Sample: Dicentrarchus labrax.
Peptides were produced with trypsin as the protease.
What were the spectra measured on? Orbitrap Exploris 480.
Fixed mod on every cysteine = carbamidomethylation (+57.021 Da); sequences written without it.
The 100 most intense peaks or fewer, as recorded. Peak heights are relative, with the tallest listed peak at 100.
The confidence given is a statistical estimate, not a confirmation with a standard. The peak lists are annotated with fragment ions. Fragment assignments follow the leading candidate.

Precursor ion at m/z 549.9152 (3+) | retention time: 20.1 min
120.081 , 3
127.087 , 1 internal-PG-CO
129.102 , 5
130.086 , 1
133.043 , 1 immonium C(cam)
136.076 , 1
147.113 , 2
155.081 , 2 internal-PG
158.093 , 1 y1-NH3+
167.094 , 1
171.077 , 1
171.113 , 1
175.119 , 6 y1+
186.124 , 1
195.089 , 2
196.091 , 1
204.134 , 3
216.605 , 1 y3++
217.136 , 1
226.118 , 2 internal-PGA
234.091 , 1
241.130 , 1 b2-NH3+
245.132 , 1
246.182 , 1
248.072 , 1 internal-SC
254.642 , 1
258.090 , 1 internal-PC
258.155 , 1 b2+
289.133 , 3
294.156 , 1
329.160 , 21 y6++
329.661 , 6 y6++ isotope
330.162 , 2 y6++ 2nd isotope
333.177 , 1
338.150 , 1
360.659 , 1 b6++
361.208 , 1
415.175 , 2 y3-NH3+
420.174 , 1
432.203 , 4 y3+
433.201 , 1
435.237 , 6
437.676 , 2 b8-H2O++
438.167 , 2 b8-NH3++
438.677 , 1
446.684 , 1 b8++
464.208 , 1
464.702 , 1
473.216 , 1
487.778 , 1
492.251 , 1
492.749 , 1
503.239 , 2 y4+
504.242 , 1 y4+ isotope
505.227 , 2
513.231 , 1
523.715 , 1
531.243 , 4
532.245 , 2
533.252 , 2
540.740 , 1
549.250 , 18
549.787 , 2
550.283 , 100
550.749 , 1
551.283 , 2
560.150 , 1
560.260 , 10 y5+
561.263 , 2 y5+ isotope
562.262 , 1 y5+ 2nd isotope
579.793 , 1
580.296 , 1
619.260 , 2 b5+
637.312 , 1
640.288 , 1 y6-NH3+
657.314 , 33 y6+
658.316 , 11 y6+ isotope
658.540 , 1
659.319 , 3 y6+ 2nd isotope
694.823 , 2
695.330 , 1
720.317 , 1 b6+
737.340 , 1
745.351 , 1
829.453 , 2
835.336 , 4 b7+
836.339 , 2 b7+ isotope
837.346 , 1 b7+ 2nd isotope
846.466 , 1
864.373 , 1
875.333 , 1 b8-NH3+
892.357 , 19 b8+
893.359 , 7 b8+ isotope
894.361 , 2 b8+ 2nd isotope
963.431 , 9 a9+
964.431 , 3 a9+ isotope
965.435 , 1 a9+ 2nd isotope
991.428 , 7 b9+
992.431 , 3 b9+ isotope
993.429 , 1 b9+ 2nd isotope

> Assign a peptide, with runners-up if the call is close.
TRSCNTDGVPGAPCR, firm